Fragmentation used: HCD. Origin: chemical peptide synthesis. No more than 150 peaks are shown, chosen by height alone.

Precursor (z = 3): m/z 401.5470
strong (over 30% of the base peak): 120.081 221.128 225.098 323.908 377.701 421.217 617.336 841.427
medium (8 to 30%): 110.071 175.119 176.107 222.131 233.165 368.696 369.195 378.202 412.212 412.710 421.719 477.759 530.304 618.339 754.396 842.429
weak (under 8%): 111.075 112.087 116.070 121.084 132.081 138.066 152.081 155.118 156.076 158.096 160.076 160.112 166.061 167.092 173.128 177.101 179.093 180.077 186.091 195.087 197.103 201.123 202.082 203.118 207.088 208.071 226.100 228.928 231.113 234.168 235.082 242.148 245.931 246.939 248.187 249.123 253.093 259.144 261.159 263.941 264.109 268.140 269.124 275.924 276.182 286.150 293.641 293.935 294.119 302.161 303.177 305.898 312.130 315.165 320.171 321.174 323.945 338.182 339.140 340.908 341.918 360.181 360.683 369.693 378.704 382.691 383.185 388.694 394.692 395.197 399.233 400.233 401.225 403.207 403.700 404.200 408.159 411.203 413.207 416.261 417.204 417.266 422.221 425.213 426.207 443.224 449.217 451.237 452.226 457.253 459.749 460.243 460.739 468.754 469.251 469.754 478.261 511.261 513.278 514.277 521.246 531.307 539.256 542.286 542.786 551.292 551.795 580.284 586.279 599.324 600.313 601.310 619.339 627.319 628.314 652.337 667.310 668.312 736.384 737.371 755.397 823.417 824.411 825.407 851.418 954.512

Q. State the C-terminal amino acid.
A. The residue is arginine (R).

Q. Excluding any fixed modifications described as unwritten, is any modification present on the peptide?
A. No, there is none to report.

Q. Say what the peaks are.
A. 175.119 y1+ | 303.177 y2+ | 416.261 y3+ | 530.304 y4+ | 617.336 y5+ | 754.396 y6+ | 377.701 y6++ | 841.427 y7+ | 421.217 y7++ | 954.512 y8+ | 477.759 y8++ | 551.292 y9++ | 249.123 b2+ | 286.150 y2-NH3+ | 399.233 y3-NH3+ | 513.278 y4-NH3+ | 599.324 y5-H2O+ | 600.313 y5-NH3+ | 736.384 y6-H2O+ | 737.371 y6-NH3+ | 368.696 y6-H2O++ | 823.417 y7-H2O+ | 412.212 y7-H2O++ | 468.754 y8-H2O++ | 542.286 y9-H2O++ | 231.113 b2-H2O+ | 221.128 a2+ | 173.128 internal IS-CO | 197.103 internal SH-CO | 201.123 internal IS | 202.082 internal SN | 207.088 internal SH-H2O | 225.098 internal SH | 233.165 internal FI-CO | 242.148 internal LQ | 261.159 internal FI | 294.119 internal SHS-H2O | 312.130 internal SHS | 315.165 internal SNL | 320.171 internal ISH-H2O | 338.182 internal ISH | 339.140 internal HSN | 425.213 internal ISHS | 443.224 internal SNLQ | 452.226 internal HSNL | 110.071 imm H | 112.087 imm R-NH3 | 120.081 imm F | 111.075 imm H 13C | 121.084 imm F 13C | 222.131 a2+ 13C | 226.100 internal SH 13C | 234.168 internal FI-CO 13C | 321.174 internal ISH-H2O 13C | 369.195 y6-H2O++ 13C | 369.693 y6-H2O++ 13C2 | 378.202 y6++ 13C | 378.704 y6++ 13C2 | 412.710 y7-H2O++ 13C | 417.266 y3+ 13C | 421.719 y7++ 13C | 422.221 y7++ 13C2 | 469.251 y8-H2O++ 13C | 469.754 y8-H2O++ 13C2 | 478.261 y8++ 13C | 514.277 y4-NH3+ 13C | 531.307 y4+ 13C | 542.786 y9-H2O++ 13C | 551.795 y9++ 13C | 601.310 y5-NH3+ 13C | 618.339 y5+ 13C | 619.339 y5+ 13C2 | 755.397 y6+ 13C | 842.429 y7+ 13C

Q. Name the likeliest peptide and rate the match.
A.
#1 TFISHSNLQR | 99%